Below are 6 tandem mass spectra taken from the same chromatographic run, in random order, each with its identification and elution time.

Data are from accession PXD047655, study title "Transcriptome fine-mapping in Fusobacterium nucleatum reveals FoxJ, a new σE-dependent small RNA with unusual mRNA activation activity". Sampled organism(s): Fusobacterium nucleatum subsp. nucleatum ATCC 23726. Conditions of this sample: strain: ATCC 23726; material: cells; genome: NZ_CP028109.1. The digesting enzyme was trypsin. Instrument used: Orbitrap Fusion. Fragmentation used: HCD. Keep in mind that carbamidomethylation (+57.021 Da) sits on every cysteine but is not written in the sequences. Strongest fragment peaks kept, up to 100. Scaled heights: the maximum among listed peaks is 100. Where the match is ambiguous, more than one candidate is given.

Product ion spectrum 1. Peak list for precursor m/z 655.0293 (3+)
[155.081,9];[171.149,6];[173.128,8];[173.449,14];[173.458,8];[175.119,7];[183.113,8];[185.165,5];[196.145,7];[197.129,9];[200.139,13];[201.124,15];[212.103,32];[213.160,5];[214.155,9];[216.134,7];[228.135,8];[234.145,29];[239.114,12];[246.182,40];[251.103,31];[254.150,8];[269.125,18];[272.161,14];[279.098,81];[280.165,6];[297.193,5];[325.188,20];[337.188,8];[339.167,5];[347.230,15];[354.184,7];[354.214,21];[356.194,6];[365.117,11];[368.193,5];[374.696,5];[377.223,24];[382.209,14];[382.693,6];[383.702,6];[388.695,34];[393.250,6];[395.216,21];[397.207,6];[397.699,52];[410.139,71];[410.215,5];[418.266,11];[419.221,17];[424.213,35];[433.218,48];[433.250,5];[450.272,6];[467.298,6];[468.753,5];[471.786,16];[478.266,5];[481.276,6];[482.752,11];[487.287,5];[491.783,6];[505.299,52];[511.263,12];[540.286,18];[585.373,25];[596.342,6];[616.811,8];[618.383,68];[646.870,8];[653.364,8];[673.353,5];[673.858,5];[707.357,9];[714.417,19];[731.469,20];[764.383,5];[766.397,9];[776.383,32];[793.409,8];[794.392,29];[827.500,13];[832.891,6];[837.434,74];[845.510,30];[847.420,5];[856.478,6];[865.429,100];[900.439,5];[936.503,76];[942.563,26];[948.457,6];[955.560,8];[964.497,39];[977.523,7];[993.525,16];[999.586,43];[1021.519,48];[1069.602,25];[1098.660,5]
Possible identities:
1) THRPTGGSAVGPNIISALSK	0.99
Peak identities:
m/z 865.429: b9
m/z 936.503: a10
m/z 837.434: a9
m/z 618.383: y6
m/z 505.299: y5
m/z 397.699: b8^2
m/z 1021.519: b11
m/z 433.218: b9^2
m/z 999.586: y10
m/z 964.497: b10
m/z 424.213: b9-H2O^2
m/z 388.695: b8-H2O^2
m/z 776.383: b8-H2O
m/z 212.103: PN internal
m/z 845.510: y8
m/z 234.145: y2
m/z 794.392: b8
m/z 942.563: y9
m/z 395.216: b3
m/z 325.188: PNI internal
m/z 731.469: y7
m/z 269.125: GPN internal
m/z 471.786: y9^2
m/z 993.525: a11
m/z 347.230: y3
m/z 201.124: y4-NH3^2
m/z 382.209: GPNI internal
m/z 272.161: ISA internal
m/z 827.500: y8-H2O
m/z 200.139: NI-CO internal
m/z 239.114: b2
m/z 511.263: b11^2
m/z 482.752: b10^2
m/z 418.266: y4
m/z 707.357: b7
m/z 155.081: GP internal
m/z 766.397: a8
m/z 254.150: VGP internal
m/z 228.135: NI internal
m/z 616.811: b13^2
m/z 216.134: y2-H2O
m/z 354.184: b7^2
m/z 596.342: PNIISA internal
m/z 491.783: y10-NH3^2
m/z 847.420: b9-H2O
m/z 487.287: y5-H2O
m/z 1098.660: y11
m/z 673.858: b14^2 13C
m/z 368.193: VGPN internal
m/z 673.353: b14^2
Looks chimeric with: QINQIEPSLIR [z=2] - y1 175.119, b3 356.194, y5 585.373, y6 714.417, y8 955.560, y9 1069.602
tR = 73.4 min

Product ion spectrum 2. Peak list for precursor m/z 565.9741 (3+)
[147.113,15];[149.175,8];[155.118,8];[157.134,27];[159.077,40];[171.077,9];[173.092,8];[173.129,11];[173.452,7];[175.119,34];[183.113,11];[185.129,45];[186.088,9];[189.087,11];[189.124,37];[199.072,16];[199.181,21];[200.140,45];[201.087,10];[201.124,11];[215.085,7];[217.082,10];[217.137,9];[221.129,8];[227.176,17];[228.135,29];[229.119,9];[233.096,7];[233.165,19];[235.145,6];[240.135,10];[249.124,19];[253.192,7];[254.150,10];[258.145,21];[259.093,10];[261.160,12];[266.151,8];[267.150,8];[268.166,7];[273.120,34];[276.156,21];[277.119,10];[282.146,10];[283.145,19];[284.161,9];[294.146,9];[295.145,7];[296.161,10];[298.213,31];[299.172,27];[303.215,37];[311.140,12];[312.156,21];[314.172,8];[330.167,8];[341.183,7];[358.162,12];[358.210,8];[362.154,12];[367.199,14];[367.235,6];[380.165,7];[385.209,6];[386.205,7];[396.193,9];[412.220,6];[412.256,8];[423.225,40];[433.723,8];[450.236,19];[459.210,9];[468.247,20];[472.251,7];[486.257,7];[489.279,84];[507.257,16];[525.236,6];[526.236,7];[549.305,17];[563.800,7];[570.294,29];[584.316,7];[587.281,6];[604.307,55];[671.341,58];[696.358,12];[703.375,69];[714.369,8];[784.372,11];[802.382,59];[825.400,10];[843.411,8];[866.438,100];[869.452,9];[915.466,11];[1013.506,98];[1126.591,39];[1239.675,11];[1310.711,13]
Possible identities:
1) SANIALLFYVDGEKR	0.99
Peak identities:
m/z 866.438: y7
m/z 1013.506: y8
m/z 489.279: y4
m/z 703.375: y6
m/z 604.307: y5
m/z 159.077: b2
m/z 1126.591: y9
m/z 303.215: y2
m/z 273.120: b3
m/z 175.119: y1
m/z 298.213: IAL internal
m/z 299.172: ANI internal
m/z 507.257: y8^2
m/z 1310.711: y11
m/z 1239.675: y10
m/z 294.146: y5-NH3^2
m/z 433.723: y7^2
m/z 412.256: NIAL internal
m/z 358.210: a4
m/z 386.205: b4
m/z 472.251: y4-NH3
m/z 563.800: y9^2
m/z 587.281: y5-NH3
m/z 525.236: FYVD internal
tR = 102.5 min

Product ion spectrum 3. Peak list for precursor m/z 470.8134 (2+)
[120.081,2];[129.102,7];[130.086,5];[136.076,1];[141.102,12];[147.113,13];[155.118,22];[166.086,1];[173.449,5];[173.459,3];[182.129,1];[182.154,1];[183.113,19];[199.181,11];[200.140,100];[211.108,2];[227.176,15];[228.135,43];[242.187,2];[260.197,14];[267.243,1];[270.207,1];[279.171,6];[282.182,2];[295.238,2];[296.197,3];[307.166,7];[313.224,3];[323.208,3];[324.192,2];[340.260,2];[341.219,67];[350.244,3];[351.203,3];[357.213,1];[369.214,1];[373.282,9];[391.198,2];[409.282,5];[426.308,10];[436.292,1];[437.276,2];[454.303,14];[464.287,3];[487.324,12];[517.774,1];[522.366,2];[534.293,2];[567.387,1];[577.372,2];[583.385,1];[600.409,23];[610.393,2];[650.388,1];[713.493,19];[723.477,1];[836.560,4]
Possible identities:
1) NIILNLLK	0.99
Peak identities:
m/z 200.140: a2
m/z 341.219: b3
m/z 228.135: b2
m/z 600.409: y5
m/z 713.493: y6
m/z 227.176: II internal
m/z 454.303: b4
m/z 260.197: y2
m/z 147.113: y1
m/z 487.324: y4
m/z 199.181: II-CO internal
m/z 426.308: a4
m/z 373.282: y3
m/z 129.102: y1-H2O
m/z 130.086: y1-NH3
m/z 313.224: a3
m/z 323.208: b3-H2O
m/z 324.192: b3-NH3
m/z 211.108: b2-NH3
m/z 437.276: b4-NH3
m/z 242.187: y2-H2O
m/z 340.260: IIL internal
m/z 436.292: b4-H2O
m/z 583.385: y5-NH3
tR = 105.5 min

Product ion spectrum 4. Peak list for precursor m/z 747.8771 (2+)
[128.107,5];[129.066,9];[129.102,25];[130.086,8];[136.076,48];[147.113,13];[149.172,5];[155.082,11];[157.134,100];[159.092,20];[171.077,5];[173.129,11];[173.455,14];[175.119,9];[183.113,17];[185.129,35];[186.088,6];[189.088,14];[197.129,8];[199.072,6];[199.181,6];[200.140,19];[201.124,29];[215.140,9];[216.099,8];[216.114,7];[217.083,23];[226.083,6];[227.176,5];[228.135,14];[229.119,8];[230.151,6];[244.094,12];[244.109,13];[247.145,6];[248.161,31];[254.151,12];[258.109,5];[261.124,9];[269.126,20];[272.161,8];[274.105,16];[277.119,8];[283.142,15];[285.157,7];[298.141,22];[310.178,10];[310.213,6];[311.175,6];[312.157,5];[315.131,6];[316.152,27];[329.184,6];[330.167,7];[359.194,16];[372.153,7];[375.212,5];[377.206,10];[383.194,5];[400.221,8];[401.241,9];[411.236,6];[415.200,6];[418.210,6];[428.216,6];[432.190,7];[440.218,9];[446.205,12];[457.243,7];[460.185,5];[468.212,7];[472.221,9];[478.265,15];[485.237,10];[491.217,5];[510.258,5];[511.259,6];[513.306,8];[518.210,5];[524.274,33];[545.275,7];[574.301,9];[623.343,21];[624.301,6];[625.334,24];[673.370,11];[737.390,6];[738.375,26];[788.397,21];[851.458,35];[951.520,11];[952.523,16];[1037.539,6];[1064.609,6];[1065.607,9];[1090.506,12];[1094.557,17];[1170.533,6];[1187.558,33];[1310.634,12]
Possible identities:
1) AISEGWLDVFETK	0.99
Peak identities:
m/z 157.134: a2
m/z 851.458: y7
m/z 185.129: b2
m/z 524.274: y4
m/z 248.161: y2
m/z 738.375: y6
m/z 129.102: y1-H2O
m/z 623.343: y5
m/z 159.092: Imm-W
m/z 1094.557: y9
m/z 359.194: y3-H2O
m/z 274.105: SEG internal
m/z 147.113: y1
m/z 254.151: b3-H2O
m/z 1310.634: y11
m/z 377.206: y3
m/z 440.218: b5-H2O
m/z 472.221: GWLD internal
m/z 272.161: b3
m/z 130.086: y1-NH3
m/z 330.167: ISE internal
m/z 1037.539: y8
m/z 230.151: y2-H2O
m/z 415.200: WLD internal
m/z 460.185: SEGW internal
m/z 383.194: b4-H2O
m/z 491.217: DVFE internal
m/z 312.157: ISE-H2O internal
m/z 510.258: y8-H2O^2
Looks chimeric with: VTDIITLLNAEYK [z=2] - b2 201.124, y2 310.178, b3 316.152, y5 624.301, y6 737.390, y8 951.520, y9 1064.609
tR = 112.0 min

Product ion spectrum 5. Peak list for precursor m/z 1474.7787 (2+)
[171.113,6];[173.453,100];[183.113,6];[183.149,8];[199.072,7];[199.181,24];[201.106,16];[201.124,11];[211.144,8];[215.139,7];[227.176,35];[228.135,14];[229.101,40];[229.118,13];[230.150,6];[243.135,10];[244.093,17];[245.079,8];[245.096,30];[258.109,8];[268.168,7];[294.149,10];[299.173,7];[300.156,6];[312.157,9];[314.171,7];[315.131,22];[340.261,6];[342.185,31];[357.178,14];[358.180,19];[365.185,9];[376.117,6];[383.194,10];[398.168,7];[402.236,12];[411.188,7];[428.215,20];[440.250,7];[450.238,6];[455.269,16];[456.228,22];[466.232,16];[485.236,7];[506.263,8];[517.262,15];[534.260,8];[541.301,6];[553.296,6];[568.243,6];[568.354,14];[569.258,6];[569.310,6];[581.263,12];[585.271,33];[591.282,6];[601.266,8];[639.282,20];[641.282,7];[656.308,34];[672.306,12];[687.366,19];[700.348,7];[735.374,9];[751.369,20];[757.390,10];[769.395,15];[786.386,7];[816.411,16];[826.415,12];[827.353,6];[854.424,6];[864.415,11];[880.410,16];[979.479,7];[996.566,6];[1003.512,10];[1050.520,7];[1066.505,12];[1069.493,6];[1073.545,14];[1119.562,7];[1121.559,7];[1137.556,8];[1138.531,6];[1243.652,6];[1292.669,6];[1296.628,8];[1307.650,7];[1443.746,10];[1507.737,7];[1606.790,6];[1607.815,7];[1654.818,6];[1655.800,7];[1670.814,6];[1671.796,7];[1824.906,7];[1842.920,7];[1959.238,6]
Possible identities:
1) ILIPMINEAIGIYAEGIASVEGIDTAM[+15.9949]K	0.99
Peak identities:
m/z 227.176: b2
m/z 199.181: a2
m/z 751.369: y7
m/z 687.366: y7-CH4SO
m/z 880.410: y8
m/z 466.232: y4
m/z 816.411: y8-CH4SO
m/z 517.262: y5-CH4SO
m/z 1073.545: y11-CH4SO
m/z 568.354: b5
m/z 1066.505: y10
m/z 402.236: y4-CH4SO
m/z 581.263: y5
m/z 294.149: y2
m/z 365.185: y3
m/z 1137.556: y11
m/z 1296.628: y25-NH3^2
m/z 979.479: y9
m/z 1307.650: y13
m/z 1507.737: y15
m/z 1670.814: y16
m/z 1606.790: y16-CH4SO
m/z 340.261: b3
m/z 230.150: y2-CH4SO
m/z 1243.652: y13-CH4SO
tR = 134.1 min

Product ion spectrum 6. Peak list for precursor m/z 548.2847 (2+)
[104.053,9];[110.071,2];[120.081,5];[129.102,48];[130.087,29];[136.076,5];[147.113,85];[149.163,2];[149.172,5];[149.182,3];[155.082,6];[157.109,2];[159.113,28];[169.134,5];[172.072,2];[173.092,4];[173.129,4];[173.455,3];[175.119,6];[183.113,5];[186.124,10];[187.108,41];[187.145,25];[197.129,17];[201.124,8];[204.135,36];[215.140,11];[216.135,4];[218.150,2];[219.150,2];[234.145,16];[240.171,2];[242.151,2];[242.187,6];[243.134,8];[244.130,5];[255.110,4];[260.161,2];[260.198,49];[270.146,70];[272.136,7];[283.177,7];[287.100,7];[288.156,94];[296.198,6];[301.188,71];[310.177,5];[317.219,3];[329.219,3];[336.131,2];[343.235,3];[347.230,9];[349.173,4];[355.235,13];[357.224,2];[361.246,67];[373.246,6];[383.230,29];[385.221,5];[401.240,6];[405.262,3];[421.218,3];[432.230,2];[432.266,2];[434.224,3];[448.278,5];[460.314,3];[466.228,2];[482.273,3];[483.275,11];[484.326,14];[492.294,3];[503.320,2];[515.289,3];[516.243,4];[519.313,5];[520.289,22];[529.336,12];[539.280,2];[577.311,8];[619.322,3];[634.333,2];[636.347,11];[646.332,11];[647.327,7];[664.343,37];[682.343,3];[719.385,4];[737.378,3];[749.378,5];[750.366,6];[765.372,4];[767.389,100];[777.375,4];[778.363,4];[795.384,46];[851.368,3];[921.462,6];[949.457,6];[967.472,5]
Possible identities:
1) RTYVGSMPGK	0.99
Peak identities:
m/z 767.389: a7
m/z 147.113: y1
m/z 301.188: y3
m/z 129.102: y1-H2O
m/z 795.384: b7
m/z 187.108: y2-NH3
m/z 664.343: b6
m/z 204.135: y2
m/z 130.087: y1-NH3
m/z 520.289: b4
m/z 646.332: b6-H2O
m/z 636.347: a6
m/z 186.124: y2-H2O
m/z 104.053: Imm-M
m/z 577.311: b5
m/z 283.177: y3-H2O
m/z 949.457: b9
m/z 921.462: a9
m/z 136.076: Imm-Y
m/z 244.130: VGS internal
m/z 778.363: b7-NH3
m/z 777.375: b7-H2O
m/z 421.218: b3
m/z 492.294: a4
m/z 539.280: p-H2O^2
m/z 432.230: y4
m/z 466.228: b9-H2O^2
tR = 36.5 min